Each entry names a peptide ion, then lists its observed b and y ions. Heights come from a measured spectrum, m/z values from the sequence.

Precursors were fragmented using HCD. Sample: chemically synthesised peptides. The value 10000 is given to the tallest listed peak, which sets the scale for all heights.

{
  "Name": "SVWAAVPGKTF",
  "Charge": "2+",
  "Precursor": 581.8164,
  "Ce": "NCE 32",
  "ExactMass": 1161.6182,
  "msms": {"166.086": [3101, "y1"], "187.108": [700, "b2"], "267.134": [500, "y2"], "373.187": [1300, "b3"], "395.229": [600, "y3"], "444.224": [1400, "b4"], "452.250": [400, "y4"], "515.261": [900, "b5"], "549.303": [10000, "y5"], "614.330": [200, "b6"], "648.372": [1700, "y6"], "719.409": [800, "y7"], "790.446": [1000, "y8"], "976.525": [300, "y9"]}
}

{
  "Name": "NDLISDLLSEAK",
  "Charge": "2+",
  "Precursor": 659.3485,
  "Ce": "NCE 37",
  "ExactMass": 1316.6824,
  "msms": {"147.113": [1500, "y1"], "218.150": [2200, "y2"], "230.077": [10000, "b2"], "343.161": [9199, "b3"], "347.193": [1300, "y3"], "434.225": [4399, "y4"], "456.245": [200, "b4"], "547.309": [1899, "y5"], "660.393": [1200, "y6"], "775.420": [1200, "y7"], "862.452": [5000, "y8"], "975.536": [2300, "y9"], "1088.620": [400, "y10"], "1203.647": [200, "y11"]}
}

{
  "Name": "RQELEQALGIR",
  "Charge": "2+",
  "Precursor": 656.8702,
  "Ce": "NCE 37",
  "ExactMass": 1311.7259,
  "msms": {"175.119": [10000, "y1"], "285.167": [1100, "b2"], "288.203": [500, "y2"], "328.672": [900, "b5 2+"], "329.206": [200, "y6 2+"], "345.224": [1300, "y3"], "392.701": [800, "b6 2+"], "414.210": [2400, "b3"], "428.220": [1200, "b7 2+"], "458.309": [1100, "y4"], "484.762": [200, "b8 2+"], "513.272": [200, "b9 2+"], "527.294": [1200, "b4"], "529.346": [1300, "y5"], "569.814": [600, "b10 2+"], "656.336": [5200, "b5"], "784.395": [2600, "b6"], "786.447": [1801, "y7"], "855.432": [4500, "b7"], "899.531": [3899, "y8"], "968.516": [2100, "b8"], "1025.537": [5498, "b9"], "1028.573": [3301, "y9"], "1138.621": [1801, "b10"], "1156.632": [3999, "y10"]}
}

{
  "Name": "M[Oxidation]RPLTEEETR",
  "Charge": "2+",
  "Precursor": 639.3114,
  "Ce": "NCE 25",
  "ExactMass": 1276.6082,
  "msms": {"175.119": [1000, "y1"], "276.167": [10000, "y2"], "304.144": [1899, "b2"], "405.209": [1400, "y3"], "487.743": [200, "y8 2+"], "514.281": [200, "b4"], "534.252": [1600, "y4"], "552.255": [200, "b9 2+"], "565.794": [200, "y9 2+"], "615.328": [200, "b5"], "663.294": [200, "y5"], "744.371": [1300, "b6"], "764.342": [300, "y6"], "873.413": [1000, "b7"], "974.479": [3201, "y8"], "1002.456": [5801, "b8"], "1103.504": [600, "b9"]}
}

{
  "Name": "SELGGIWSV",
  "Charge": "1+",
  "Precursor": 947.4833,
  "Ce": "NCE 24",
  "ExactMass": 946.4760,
  "msms": {"217.082": [100, "b2"], "330.166": [500, "b3"], "387.187": [200, "b4"], "391.198": [2500, "y3"], "444.209": [3000, "b5"], "504.282": [500, "y4"], "557.293": [10000, "b6"], "561.303": [500, "y5"], "618.325": [1200, "y6"], "731.409": [2600, "y7"], "743.372": [7900, "b7"], "830.404": [5400, "b8"]}
}

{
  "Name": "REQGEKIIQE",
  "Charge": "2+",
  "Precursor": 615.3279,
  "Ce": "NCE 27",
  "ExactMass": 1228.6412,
  "msms": {"276.119": [5000, "y2"], "286.151": [400, "b2"], "389.203": [2200, "y3"], "414.210": [400, "b3"], "421.230": [1600, "b7 2+"], "477.772": [2100, "b8 2+"], "541.801": [4700, "b9 2+"], "600.274": [2300, "b5"], "630.382": [400, "y5"], "728.369": [2400, "b6"], "841.453": [5098, "b7"], "954.537": [10000, "b8"]}
}

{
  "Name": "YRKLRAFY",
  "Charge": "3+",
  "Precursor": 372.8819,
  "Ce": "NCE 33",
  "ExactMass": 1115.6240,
  "msms": {"182.081": [6802, "y1"], "281.179": [100, "b4 2+"], "320.172": [1000, "b2"], "329.150": [400, "y2"], "335.190": [200, "y5 2+"], "359.230": [10000, "b5 2+"], "394.748": [7100, "b6 2+"], "448.267": [1400, "b3"], "468.282": [3799, "b7 2+"], "477.288": [4299, "y7 2+"], "556.288": [1500, "y4"], "561.351": [600, "b4"], "669.372": [700, "y5"], "788.489": [500, "b6"], "797.467": [300, "y6"]}
}

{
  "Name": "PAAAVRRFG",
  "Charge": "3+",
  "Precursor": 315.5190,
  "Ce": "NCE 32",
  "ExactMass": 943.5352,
  "msms": {"169.097": [800, "b2"], "223.108": [300, "y2"], "240.134": [200, "b3"], "311.171": [100, "b4"], "317.693": [300, "y5 2+"], "353.211": [500, "y6 2+"], "379.209": [1000, "y3"], "388.730": [2600, "y7 2+"], "424.248": [10000, "y8 2+"], "634.378": [100, "y5"]}
}

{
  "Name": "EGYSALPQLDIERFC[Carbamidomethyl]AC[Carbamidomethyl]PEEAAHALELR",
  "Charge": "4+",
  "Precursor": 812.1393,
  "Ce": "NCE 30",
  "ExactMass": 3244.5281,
  "msms": {"175.119": [545, "y1"], "187.071": [909, "b2"], "288.203": [2000, "y2"], "350.135": [545, "b3"], "369.716": [909, "y6 2+"], "405.235": [182, "y7 2+"], "417.246": [364, "y3"], "440.754": [364, "y8 2+"], "508.204": [728, "b5"], "530.330": [545, "y4"], "601.367": [1455, "y5"], "618.323": [2000, "y11 2+"], "621.288": [545, "b6"], "698.338": [545, "y12 2+"], "724.682": [182, "y18 3+"], "738.426": [1637, "y6"], "763.025": [182, "y19 3+"], "800.719": [545, "y20 3+"], "843.406": [728, "y21 3+"], "875.756": [10000, "y22 3+"], "880.500": [1091, "y8"], "913.451": [1273, "y23 3+"], "965.457": [364, "y16 2+"], "966.141": [182, "y25 3+"], "1009.543": [909, "y9"], "1029.978": [364, "y17 2+"], "1086.520": [909, "y18 2+"], "1138.585": [364, "y10"], "1144.033": [1455, "y19 2+"], "1200.575": [2181, "y20 2+"], "1235.638": [2000, "y11"], "1264.605": [545, "y21 2+"], "1313.131": [728, "y22 2+"]}
}

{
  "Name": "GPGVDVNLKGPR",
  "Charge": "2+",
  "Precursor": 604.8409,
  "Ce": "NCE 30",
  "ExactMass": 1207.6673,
  "msms": {"155.081": [2400, "b2"], "175.119": [2500, "y1"], "212.103": [2500, "b3"], "311.171": [1500, "b4"], "329.193": [3301, "y3"], "426.198": [1600, "b5"], "449.759": [500, "y8 2+"], "457.288": [1500, "y4"], "499.293": [600, "y9 2+"], "527.804": [500, "y10 2+"], "570.372": [500, "y5"], "576.330": [3101, "y11 2+"], "684.415": [3101, "y6"], "783.484": [3000, "y7"], "880.489": [500, "b9"], "898.510": [10000, "y8"], "997.579": [1200, "y9"], "1054.600": [3401, "y10"]}
}

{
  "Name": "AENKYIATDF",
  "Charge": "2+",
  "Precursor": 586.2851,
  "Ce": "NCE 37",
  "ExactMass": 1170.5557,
  "msms": {"166.086": [10000, "y1"], "201.087": [3101, "b2"], "281.113": [5898, "y2"], "315.130": [1300, "b3"], "382.161": [600, "y3"], "443.225": [2400, "b4"], "453.198": [300, "y4"], "606.288": [4800, "b5"], "719.372": [1899, "b6"], "729.345": [100, "y6"], "790.409": [900, "b7"], "857.440": [200, "y7"], "891.457": [200, "b8"], "971.483": [200, "y8"], "1006.484": [200, "b9"]}
}

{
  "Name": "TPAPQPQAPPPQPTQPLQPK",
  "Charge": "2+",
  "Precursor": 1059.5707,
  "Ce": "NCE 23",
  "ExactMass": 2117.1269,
  "msms": {"791.405": [10000, "b8"], "925.002": [10000, "y17 2+"], "960.521": [6665, "y18 2+"], "1327.737": [6665, "y12"]}
}

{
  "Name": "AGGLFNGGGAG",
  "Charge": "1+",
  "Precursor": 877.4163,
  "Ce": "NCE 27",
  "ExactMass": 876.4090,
  "msms": {"129.066": [100, "b2"], "147.076": [200, "y2"], "186.087": [700, "b3"], "204.098": [300, "y3"], "261.119": [800, "y4"], "299.171": [4500, "b4"], "318.141": [1899, "y5"], "432.184": [10000, "y6"], "446.240": [3701, "b5"], "560.283": [5098, "b6"], "579.252": [7700, "y7"], "617.304": [3201, "b7"], "674.326": [2200, "b8"], "692.336": [1100, "y8"], "731.347": [2600, "b9"], "749.358": [1700, "y9"], "802.384": [4700, "b10"], "806.379": [500, "y10"]}
}

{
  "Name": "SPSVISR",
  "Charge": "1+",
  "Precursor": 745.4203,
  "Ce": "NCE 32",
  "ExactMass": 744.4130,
  "msms": {"175.119": [10000, "y1"], "262.151": [2500, "y2"], "272.124": [3401, "b3"], "371.193": [7598, "b4"], "484.277": [3799, "b5"], "561.336": [2600, "y5"]}
}